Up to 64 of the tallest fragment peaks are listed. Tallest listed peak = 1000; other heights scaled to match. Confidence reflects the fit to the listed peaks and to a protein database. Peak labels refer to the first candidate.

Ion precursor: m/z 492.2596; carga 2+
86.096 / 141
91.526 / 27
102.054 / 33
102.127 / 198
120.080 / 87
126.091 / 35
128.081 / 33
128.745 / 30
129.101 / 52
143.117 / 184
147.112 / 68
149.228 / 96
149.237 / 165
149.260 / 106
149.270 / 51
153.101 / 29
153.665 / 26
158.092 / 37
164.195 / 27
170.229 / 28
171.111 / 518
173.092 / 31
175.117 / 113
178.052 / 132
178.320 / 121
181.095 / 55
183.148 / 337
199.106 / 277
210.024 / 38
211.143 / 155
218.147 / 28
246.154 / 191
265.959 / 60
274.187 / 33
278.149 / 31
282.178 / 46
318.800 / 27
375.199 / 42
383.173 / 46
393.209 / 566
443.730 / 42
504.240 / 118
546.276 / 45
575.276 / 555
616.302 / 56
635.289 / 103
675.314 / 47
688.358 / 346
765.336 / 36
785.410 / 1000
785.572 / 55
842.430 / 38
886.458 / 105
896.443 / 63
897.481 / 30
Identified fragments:
y1 +R 175.117
y2 +A 246.154
y3 +E 375.199
y4 +E 504.240
y5 +A 575.276
y6 +L 688.358
y7 +P 785.410
y7^2+ 393.209
y8 +T 886.458
y8^2+ 443.730
b2 +PT 199.106
y1-NH3 158.092
b2-H2O 181.095
b3-H2O 278.149
a2 171.111
int PL-CO 183.148
int PL 211.143
int PLA 282.178
imm. L/I 86.096
imm. E 102.054
ID: PTPLAEEAR (prob. 0.99)
Formula: C42H70N12O15 | Error: -3.8 ppm | Bonds covered: 8 of 8 | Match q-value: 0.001 | Observed mass: 982.505 Da | Peptide ends: one end was not made by the enzyme | Stretches of unproven order: none

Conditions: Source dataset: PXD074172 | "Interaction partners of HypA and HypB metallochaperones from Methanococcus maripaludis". Sample: Methanococcus maripaludis. Conditions of this sample: material: Strep-Tactin affinity-purified protein complexes. The protease here was trypsin. Spectra were acquired on Orbitrap Fusion Lumos.